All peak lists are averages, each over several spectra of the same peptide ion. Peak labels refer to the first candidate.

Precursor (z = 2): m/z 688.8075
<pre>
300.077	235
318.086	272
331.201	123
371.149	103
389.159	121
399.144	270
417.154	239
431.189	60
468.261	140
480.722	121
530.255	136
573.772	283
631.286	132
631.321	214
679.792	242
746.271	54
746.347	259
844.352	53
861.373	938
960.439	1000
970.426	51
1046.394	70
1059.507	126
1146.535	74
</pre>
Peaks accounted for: y3 +GVR = 331.201, y4 +H = 468.261, y5 +Y = 631.321, y6 +D = 746.347, y7 +D = 861.373, y7^2 = 431.189, y8 +V = 960.439, y8^2 = 480.722, y9 +V = 1059.507, y9^2 = 530.255, y10 +S = 1146.535, y10^2 = 573.772, y11^2 +D = 631.286, b3 +DDS = 318.086, b4 +V = 417.154, b7 +VDD = 746.271, b9 +YH = 1046.394, y7-NH3 = 844.352, b3-H2O = 300.077, b4-H2O = 399.144, a4 = 389.159, precursor-H2O^2 = 679.792
Proposed sequence: DDSVVDDYHGVR
Assignment confidence: 99%
Alternatives: none found
Elemental formula: C57H85N17O23

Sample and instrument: The analysed material came from Zea mays. Fragmentation = CID.